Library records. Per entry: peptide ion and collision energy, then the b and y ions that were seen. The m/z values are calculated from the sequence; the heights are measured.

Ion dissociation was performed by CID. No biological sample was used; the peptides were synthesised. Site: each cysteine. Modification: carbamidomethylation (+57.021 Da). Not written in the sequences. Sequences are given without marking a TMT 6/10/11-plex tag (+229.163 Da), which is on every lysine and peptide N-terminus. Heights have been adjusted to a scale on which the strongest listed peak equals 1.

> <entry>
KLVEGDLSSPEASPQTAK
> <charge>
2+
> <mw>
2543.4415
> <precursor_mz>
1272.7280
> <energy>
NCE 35
# mz|intensity|assignment
376.28|0.08|y1
447.31|0.02|y2
548.36|0.12|y3
587.43|0.12|b1
676.42|0.02|y4
694.41|0.01|b9++
700.51|0.15|b2
773.47|0.55|y5
799.58|0.18|b3
842.98|0.02|b12++
860.50|0.23|y6
886.50|0.03|b13++
928.62|0.43|b4
931.54|0.34|y7
985.64|0.07|b5
1060.58|0.02|y8
1085.09|0.03|b17++
1100.67|1.00|b6
1157.64|0.67|y9
1213.76|0.18|b7
1244.67|0.28|y10
1300.79|0.24|b8
1331.70|0.16|y11
1387.82|0.43|b9
1444.78|0.80|y12
1484.87|0.01|b10
1559.81|0.06|y13
1613.92|0.31|b11
1616.83|0.46|y14
1684.95|0.31|b12
1745.88|0.13|y15
1771.98|0.39|b13
1844.94|0.06|y16
1958.03|0.13|y17
1997.10|0.05|b15

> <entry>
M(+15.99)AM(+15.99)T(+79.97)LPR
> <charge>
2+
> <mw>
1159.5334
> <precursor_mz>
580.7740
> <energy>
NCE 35
# mz|intensity|assignment
175.12|0.16|y1
272.17|0.76|y2
357.16|0.01|y5++
377.21|0.13|b1
385.26|1.00|y3
448.24|0.03|b2
566.27|0.15|y4
595.28|0.04|b3
713.31|0.03|y5
776.29|0.14|b4
784.34|0.09|y6
889.38|0.26|b5
986.43|0.13|b6

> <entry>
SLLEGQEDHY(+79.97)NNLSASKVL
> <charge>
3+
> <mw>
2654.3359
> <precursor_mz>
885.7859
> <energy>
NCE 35
# mz|intensity|assignment
294.72|0.02|y3++
317.20|0.08|b1
430.29|0.09|b2
473.81|0.04|y7++
530.83|0.06|y8++
543.37|0.15|b3
588.43|0.11|y3
619.81|0.38|b9++
672.41|0.36|b4
675.46|0.42|y4
709.37|0.15|y10++
729.43|0.09|b5
741.33|0.43|b10++
746.50|0.42|y5
777.90|0.43|y11++
798.35|0.43|b11++
833.53|0.94|y6
835.41|0.45|y12++
855.37|1.00|b12++
857.49|0.47|b6
911.91|0.55|b13++
946.61|0.62|y7
955.43|0.09|b14++
986.54|0.25|b7
990.95|0.17|b15++
992.47|0.19|y15++
1034.46|0.04|b16++
1056.99|0.04|y16++
1060.66|0.23|y8
1101.56|0.40|b8
1113.54|0.06|y17++
1170.08|0.04|y18++
1174.70|0.26|y9
1213.09|0.02|b17++
1238.62|0.06|b9
1262.63|0.02|b18++
1417.73|0.09|y10
1554.79|0.02|y11

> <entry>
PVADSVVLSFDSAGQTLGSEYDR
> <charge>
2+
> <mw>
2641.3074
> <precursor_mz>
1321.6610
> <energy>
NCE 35
# mz|intensity|assignment
426.29|0.05|b2
453.21|0.04|y3
497.33|0.07|b3
582.25|0.02|y4
612.36|0.60|b4
642.30|0.01|y12++
669.28|0.03|y5
699.39|0.25|b5
726.31|0.11|y6
773.34|0.03|y14++
798.46|0.34|b6
816.86|0.02|y15++
839.39|0.07|y7
873.40|0.02|y16++
897.52|0.56|b7
922.94|0.02|y17++
940.44|0.11|y8
972.47|0.02|y18++
1010.61|0.43|b8
1015.99|0.02|y19++
1068.50|0.06|y9
1073.50|0.02|y20++
1097.64|0.14|b9
1109.02|0.04|y21++
1125.52|0.18|y10
1158.55|0.02|y22++
1196.55|0.12|y11
1244.71|0.05|b10
1283.59|1.00|y12
1359.74|0.48|b11
1398.61|0.16|y13
1446.77|0.04|b12
1517.80|0.05|b13
1545.68|0.13|y14
1574.83|0.04|b14
1632.71|0.41|y15
1702.88|0.07|b15
1745.80|0.28|y16
1803.93|0.04|b16
1844.87|0.21|y17
1917.02|0.03|b17
1943.93|0.05|y18

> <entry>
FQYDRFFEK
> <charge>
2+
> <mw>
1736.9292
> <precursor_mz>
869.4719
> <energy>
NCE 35
# mz|intensity|assignment
376.28|0.27|y1
377.24|0.12|b1
470.25|0.02|b5++
478.28|0.17|y5++
505.30|0.11|b2
617.32|0.03|b7++
652.39|0.07|y3
668.36|0.08|b3
681.36|0.46|y8++
783.39|1.00|b4
799.46|0.21|y4
939.49|0.07|b5
955.56|0.79|y5
1070.58|0.05|y6
1086.56|0.02|b6
1233.65|0.11|y7
1361.71|0.09|y8
1362.67|0.28|b8

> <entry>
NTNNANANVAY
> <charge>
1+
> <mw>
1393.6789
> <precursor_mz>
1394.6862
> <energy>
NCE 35
# mz|intensity|assignment
445.26|0.02|b2
559.30|0.05|b3
673.35|0.14|b4
744.38|0.15|b5
858.43|0.28|b6
929.46|0.30|b7
1043.51|0.63|b8
1142.58|1.00|b9
1213.61|0.88|b10

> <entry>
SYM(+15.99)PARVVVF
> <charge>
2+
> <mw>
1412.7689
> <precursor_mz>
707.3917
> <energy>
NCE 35
# mz|intensity|assignment
265.15|0.03|y2
317.20|0.05|b1
467.76|0.04|y8++
476.25|0.15|b6++
480.27|0.10|b2
525.78|0.06|b7++
575.32|0.54|b8++
619.39|0.02|y5
624.85|1.00|b9++
627.30|0.16|b3
690.43|0.02|y6
787.48|0.19|y7
795.39|0.02|b5
934.52|0.09|y8
1050.56|0.01|b7
1097.58|0.06|y9
1149.63|0.04|b8
1248.70|0.01|b9

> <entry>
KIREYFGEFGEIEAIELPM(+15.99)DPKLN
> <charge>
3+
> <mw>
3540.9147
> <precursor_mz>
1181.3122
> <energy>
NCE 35
# mz|intensity|assignment
530.29|0.03|y7++
586.83|0.02|y8++
587.43|0.03|b1
676.91|0.01|b7++
700.51|0.37|b2
741.43|0.06|b8++
814.96|0.03|b9++
815.48|0.04|y5
843.47|0.03|b10++
856.61|0.01|b3
864.48|0.01|y13++
908.00|0.22|b11++
929.00|0.02|y14++
962.52|0.02|y6
964.54|0.14|b12++
985.66|0.02|b4
1029.06|0.41|b13++
1059.57|0.28|y7
1064.58|0.51|b14++
1121.12|0.45|b15++
1124.07|0.02|y18++
1148.72|0.04|b5
1185.64|0.45|b16++
1242.18|1.00|b17++
1290.71|0.02|b18++
1301.70|0.05|y9
1352.81|0.01|b7
1364.23|0.01|b19++
1414.78|0.02|y10
1421.74|0.42|b20++
1481.85|0.03|b8
1485.82|0.02|y11
1628.92|0.02|b9
1685.94|0.01|b10
1814.98|0.01|b11

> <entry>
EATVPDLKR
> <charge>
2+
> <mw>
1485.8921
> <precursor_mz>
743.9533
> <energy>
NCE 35
# mz|intensity|assignment
359.21|0.17|b1
429.27|0.03|y5++
430.25|0.10|b2
478.81|0.02|y6++
529.33|0.04|y7++
531.30|0.34|b3
532.38|0.07|y2
564.85|0.28|y8++
630.37|0.45|b4
645.46|1.00|y3
656.90|0.12|b8++
727.42|0.13|b5
760.49|0.02|y4
842.45|0.79|b6
857.54|0.56|y5
955.53|0.02|b7
956.61|0.11|y6
1057.66|0.13|y7
1128.69|0.20|y8
1312.79|0.12|b8

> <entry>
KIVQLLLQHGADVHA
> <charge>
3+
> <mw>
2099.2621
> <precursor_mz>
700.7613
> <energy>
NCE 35
# mz|intensity|assignment
227.11|0.06|y2
294.22|0.01|b1++
326.18|0.08|y3
350.76|0.04|b2++
353.67|0.01|y7++
400.29|0.07|b3++
441.21|0.02|y4
464.32|0.13|b4++
512.25|0.03|y5
520.87|0.25|b5++
530.78|0.04|y10++
569.27|0.08|y6
577.41|0.33|b6++
587.43|0.20|b1
633.95|0.25|b7++
651.35|0.06|y12++
706.33|0.02|y7
757.43|0.01|y14++
766.51|0.10|b9++
795.02|0.07|b10++
799.58|0.03|b3
830.54|0.10|b11++
834.39|0.01|y8
888.05|1.00|b12++
927.64|0.03|b4
937.59|0.47|b13++
947.47|0.05|y9
1040.72|0.02|b5
1060.55|0.02|y10
1153.81|0.03|b6
1266.89|0.03|b7
1394.95|0.03|b8

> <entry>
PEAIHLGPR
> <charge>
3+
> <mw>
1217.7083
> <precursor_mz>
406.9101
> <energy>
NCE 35
# mz|intensity|assignment
175.12|0.04|y1
272.17|0.04|y2
290.17|0.50|y5++
329.19|0.60|y3
346.71|0.03|y6++
382.23|0.14|y7++
389.23|1.00|b5++
442.28|0.90|y4
445.77|0.19|b6++
446.75|0.02|y8++
456.27|0.12|b2
474.28|0.08|b7++
522.81|0.01|b8++
527.30|0.33|b3
579.34|0.24|y5
640.39|0.80|b4
777.45|0.03|b5